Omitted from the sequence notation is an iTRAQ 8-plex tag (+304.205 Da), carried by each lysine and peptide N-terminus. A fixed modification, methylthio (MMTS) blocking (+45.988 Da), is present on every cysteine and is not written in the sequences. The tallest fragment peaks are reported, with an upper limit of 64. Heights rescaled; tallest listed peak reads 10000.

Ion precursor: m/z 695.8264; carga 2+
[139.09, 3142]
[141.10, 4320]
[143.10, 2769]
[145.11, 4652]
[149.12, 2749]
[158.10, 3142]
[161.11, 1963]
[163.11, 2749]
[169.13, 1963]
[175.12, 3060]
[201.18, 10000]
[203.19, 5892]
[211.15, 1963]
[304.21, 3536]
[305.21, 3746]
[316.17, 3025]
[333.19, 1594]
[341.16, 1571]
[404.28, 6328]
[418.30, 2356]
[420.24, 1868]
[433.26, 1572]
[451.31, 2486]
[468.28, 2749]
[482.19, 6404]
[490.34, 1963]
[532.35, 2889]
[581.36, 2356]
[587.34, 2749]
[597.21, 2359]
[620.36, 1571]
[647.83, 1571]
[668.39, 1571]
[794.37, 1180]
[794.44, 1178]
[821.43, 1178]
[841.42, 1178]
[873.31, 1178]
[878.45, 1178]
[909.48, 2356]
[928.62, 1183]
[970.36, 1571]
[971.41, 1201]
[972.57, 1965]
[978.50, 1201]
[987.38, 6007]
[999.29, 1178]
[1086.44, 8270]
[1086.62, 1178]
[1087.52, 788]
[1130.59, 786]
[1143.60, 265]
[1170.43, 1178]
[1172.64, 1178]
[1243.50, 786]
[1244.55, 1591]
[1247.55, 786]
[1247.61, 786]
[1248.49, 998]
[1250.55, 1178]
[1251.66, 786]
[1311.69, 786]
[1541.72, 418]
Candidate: VNFEDCTGR, probability 99%
PTMs: only the fixed ones | Elemental formula: C50[13C]7H91N16[15N]O19S2 | Mass error: +4.2 ppm | Matched intensity: 23% | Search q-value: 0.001 | Protein's organism: Homo sapiens | Measured neutral mass: 1389.638 Da | Stretches of unproven order: F3-E4, T7-G8
Explained peaks:
[139.09, 3142] ?
[141.10, 4320] ?
[143.10, 2769] ?
[145.11, 4652] ?
[149.12, 2749] ?
[158.10, 3142] ?
[161.11, 1963] ?
[163.11, 2749] ?
[169.13, 1963] ?
[175.12, 3060] y1
[201.18, 10000] ?
[203.19, 5892] ?
[211.15, 1963] ?
[304.21, 3536] ?
[305.21, 3746] ?
[316.17, 3025] y3-17
[333.19, 1594] y3
[341.16, 1571] ?
[404.28, 6328] b1
[418.30, 2356] ?
[420.24, 1868] ?
[433.26, 1572] ?
[451.31, 2486] ?
[468.28, 2749] ?
[482.19, 6404] y4
[490.34, 1963] ?
[532.35, 2889] ?
[581.36, 2356] ?
[587.34, 2749] ?
[597.21, 2359] y5
[620.36, 1571] ?
[647.83, 1571] ?
[668.39, 1571] ?
[794.37, 1180] ?
[794.44, 1178] b4
[821.43, 1178] ?
[841.42, 1178] ?
[873.31, 1178] y7
[878.45, 1178] ?
[909.48, 2356] b5
[928.62, 1183] ?
[970.36, 1571] ?
[971.41, 1201] ?
[972.57, 1965] ?
[978.50, 1201] ?
[987.38, 6007] y8
[999.29, 1178] ?
[1086.44, 8270] ?
[1086.62, 1178] ?
[1087.52, 788] ?
[1130.59, 786] ?
[1143.60, 265] ?
[1170.43, 1178] ?
[1172.64, 1178] ?
[1243.50, 786] ?
[1244.55, 1591] ?
[1247.55, 786] ?
[1247.61, 786] ?
[1248.49, 998] ?
[1250.55, 1178] ?
[1251.66, 786] ?
[1311.69, 786] ?
[1541.72, 418] ?

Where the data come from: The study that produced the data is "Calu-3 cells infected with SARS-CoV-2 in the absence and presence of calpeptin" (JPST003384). Sample: Homo sapiens. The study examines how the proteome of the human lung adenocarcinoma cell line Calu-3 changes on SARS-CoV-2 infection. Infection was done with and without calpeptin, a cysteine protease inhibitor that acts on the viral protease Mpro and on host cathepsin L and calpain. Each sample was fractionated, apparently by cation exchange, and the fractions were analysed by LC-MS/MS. Sample conditions: strain: Calu-3; material: cells. The peptides result from digestion with trypsin. Acquisition instrument: TripleTOF 5600.